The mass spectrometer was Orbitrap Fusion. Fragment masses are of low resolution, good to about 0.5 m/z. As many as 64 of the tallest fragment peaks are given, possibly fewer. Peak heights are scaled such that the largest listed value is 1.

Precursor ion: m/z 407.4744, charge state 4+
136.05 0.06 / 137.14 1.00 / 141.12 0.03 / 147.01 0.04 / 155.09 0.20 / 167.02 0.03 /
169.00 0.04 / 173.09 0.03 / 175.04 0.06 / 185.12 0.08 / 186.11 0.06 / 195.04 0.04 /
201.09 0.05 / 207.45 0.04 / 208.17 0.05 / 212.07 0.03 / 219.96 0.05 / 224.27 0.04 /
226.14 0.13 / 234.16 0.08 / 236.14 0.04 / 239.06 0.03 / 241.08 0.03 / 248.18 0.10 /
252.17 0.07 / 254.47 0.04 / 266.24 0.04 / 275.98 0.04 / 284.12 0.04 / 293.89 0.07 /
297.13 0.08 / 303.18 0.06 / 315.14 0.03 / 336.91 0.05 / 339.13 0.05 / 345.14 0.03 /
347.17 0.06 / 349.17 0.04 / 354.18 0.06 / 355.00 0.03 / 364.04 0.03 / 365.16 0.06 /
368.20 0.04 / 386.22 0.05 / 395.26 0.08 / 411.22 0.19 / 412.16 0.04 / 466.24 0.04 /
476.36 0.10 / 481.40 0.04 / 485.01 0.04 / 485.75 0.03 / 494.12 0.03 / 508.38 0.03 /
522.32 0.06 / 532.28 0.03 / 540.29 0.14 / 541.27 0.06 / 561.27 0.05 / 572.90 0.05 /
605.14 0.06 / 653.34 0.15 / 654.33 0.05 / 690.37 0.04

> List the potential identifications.
VK(+8)ETQEDK(+8)LEGGAAK(+8)
Reliability: 99%
Could also be: none

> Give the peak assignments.
137.14 → y1-H2O
155.09 → y1
411.22 → y5
653.34 → y7
540.29 → y6
226.14 → y2
297.13 → y3
354.18 → y4
365.16 → b3
347.17 → b3-H2O
541.27 → y6 iso1
654.33 → y7 iso1
412.16 → y5 iso1
236.14 → b2
466.24 → b4

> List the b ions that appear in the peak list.
b2, b3 and b4.

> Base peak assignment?
The peak at m/z 137.14 belongs to y1-H2O, i.e. the last residue (K), charge 1+ after loss of water.

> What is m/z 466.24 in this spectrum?
The signal at m/z 466.24 corresponds to b4, namely the first 4 residues (VKET), charge 1+.

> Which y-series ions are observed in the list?
y1, y2, y3, y4, y5, y6 and y7.